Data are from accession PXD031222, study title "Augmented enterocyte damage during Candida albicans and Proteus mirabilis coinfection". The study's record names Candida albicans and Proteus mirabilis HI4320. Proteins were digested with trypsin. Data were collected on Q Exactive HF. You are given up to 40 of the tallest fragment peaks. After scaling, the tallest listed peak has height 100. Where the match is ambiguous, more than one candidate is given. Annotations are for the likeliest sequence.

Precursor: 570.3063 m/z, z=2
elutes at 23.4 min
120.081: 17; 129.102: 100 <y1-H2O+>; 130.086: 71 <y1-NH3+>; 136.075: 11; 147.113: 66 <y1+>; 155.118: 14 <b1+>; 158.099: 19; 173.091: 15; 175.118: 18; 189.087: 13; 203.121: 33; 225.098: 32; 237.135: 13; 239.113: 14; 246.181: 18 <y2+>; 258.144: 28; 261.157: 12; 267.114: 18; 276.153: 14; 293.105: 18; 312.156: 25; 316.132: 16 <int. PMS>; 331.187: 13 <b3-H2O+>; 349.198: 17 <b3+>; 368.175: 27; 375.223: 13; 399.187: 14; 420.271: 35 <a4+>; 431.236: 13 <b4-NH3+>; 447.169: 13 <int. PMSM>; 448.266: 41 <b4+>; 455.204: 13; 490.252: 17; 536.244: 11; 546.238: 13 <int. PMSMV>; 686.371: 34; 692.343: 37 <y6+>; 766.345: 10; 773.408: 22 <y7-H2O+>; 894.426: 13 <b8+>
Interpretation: (+26.02)-KGHVPMSMVK
Probability: 0.80